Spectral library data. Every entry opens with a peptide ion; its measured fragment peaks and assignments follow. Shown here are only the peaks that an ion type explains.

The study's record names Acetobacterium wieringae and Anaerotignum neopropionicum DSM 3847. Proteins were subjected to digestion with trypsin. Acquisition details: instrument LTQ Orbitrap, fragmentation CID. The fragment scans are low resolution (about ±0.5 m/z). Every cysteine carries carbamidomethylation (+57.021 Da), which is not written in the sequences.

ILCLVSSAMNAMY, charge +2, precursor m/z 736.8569
227.01 181 b2
498.16 250 y4
571.14 121 a5
599.11 104 b5
727.85 999 p-18(2+)
787.03 527 y7
844.45 179 b8
874.13 704 y8
975.45 335 b9
1160.41 430 b11
Estimated confidence: 0.98

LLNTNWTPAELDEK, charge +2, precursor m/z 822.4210
258.03 58 y2-18
504.32 160 y4
556.36 58 b5
724.51 128 b6-18
725.45 192 b6-17
742.45 274 b6
801.40 999 y7
843.55 85 b7
902.52 666 y8
1088.51 470 y9
1202.45 178 y10
1303.41 261 y11
1368.65 63 b12
1417.67 116 y12
Estimated confidence: 0.99

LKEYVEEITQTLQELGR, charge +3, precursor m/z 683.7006
232.05 258 y2
345.31 158 y3
472.83 97 y8(2+)
474.41 371 y4
523.41 78 y9(2+)
553.45 110 b9(2+)
602.47 999 y5
603.35 241 y5 isotope
617.35 66 b10(2+)
633.21 186 b5
634.36 82 b5 isotope
667.84 364 b11(2+)
715.41 525 y6
716.53 163 y6 isotope
724.66 343 b12(2+)
762.42 133 b6
788.66 323 b13(2+)
816.64 410 y7
817.59 125 y7 isotope
844.10 169 b14-18(2+)
852.90 283 b14(2+)
891.49 170 b7
892.29 68 b7 isotope
895.69 254 y15-18(2+)
900.60 243 b15-18(2+)
909.23 396 b15(2+)
926.57 83 y8-18
937.85 94 b16(2+)
944.61 150 y8
1004.38 373 b8
1005.31 111 b8 isotope
1027.73 63 y9-18
1045.47 103 y9
1105.69 65 b9
1233.52 71 b10
Estimated confidence: 0.99